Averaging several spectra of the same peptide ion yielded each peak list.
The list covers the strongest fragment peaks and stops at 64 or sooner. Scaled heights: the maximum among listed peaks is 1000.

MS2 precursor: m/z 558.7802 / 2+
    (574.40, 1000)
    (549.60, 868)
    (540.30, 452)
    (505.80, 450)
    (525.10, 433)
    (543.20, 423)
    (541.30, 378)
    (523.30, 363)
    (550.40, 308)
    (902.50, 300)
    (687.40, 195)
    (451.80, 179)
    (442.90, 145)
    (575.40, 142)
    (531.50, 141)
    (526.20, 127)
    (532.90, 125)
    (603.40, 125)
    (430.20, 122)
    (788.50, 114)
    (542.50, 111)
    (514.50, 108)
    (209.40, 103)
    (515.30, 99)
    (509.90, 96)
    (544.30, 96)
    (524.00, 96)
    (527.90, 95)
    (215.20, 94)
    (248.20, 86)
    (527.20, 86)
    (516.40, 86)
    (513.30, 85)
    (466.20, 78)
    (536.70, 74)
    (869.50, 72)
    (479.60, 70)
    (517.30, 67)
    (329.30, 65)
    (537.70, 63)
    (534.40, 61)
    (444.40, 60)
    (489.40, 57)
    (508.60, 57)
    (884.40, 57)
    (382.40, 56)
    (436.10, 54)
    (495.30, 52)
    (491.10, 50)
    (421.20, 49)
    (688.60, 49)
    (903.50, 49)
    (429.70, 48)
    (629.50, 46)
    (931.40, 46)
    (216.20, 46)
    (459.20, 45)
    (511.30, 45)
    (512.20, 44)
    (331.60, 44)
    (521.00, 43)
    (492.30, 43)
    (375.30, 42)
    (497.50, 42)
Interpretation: DVNTLPNDTK
Estimated probability: 0.99
Modified residues: none
Chemical formula: C46H77N13O19
Matched intensity: 44%
Species: Schizosaccharomyces pombe
Peak identities: 215.20 [b(2)+], 248.20 [y(2)+], 329.30 [b(3)+], 430.20 [b(4)+], 442.90 [y(8)-H2O++], 451.80 [y(8)++], 459.20 [y(4)-H2O+], 543.20 [b(5)+], 544.30 [b(5)+ M+1], 549.60 [precursor-H2O++], 574.40 [y(5)+], 575.40 [y(5)+ M+1], 687.40 [y(6)+], 688.60 [y(6)+ M+1], 788.50 [y(7)+], 869.50 [b(8)+], 884.40 [y(8)-H2O+], 902.50 [y(8)+], 903.50 [y(8)+ M+1]

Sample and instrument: Taxon: Schizosaccharomyces pombe. Spectra were acquired by CID fragmentation. The fragment scans are low resolution (about ±0.5 m/z).